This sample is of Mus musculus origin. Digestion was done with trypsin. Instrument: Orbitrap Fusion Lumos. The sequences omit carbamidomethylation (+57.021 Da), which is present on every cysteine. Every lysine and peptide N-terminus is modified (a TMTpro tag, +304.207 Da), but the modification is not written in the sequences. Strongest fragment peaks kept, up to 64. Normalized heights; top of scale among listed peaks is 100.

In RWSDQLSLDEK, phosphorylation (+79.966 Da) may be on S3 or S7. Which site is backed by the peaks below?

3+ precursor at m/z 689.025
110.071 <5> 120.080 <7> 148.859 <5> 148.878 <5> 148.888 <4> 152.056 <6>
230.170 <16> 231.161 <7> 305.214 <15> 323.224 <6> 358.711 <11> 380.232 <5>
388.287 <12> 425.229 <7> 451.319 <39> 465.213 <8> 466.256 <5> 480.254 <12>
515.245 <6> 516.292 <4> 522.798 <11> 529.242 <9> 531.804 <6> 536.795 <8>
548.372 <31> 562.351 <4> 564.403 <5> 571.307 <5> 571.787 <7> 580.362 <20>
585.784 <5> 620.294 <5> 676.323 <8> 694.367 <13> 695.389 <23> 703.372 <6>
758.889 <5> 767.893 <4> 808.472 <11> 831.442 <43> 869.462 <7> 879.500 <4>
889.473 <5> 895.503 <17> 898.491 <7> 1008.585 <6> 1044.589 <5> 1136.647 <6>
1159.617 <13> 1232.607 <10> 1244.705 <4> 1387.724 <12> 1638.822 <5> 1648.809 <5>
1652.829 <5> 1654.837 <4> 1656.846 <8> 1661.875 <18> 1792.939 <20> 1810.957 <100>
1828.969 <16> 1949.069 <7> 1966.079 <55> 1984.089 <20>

Supporting ion data: b4^2+ at 465.213, b5^2+ at 529.242 and y5 at 895.503. Fit: S3, not S7. RWS(ph)DQLSLDEK, modified at S3.

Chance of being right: 99%
Labelled peaks: 451.319 = y1 | 580.362 = y2 | 695.389 = y3 | 808.472 = y4 | 895.503 = y5 | 1008.585 = y6 | 1136.647 = y7 | 231.161 = b1^2+ | 465.213 = b4^2+ | 529.242 = b5^2+ | 585.784 = b6^2+ | 562.351 = y2-18 | 358.711 = b3-98^2+ | 831.442 = b4-98 | 480.254 = b5-98^2+ | 536.795 = b6-98^2+ | 1159.617 = b7-98 | 620.294 = b7-18^2+ | 1387.724 = b9-98 | 694.367 = b9-98^2+ | 758.889 = b10-98^2+ | 305.214 = whole tag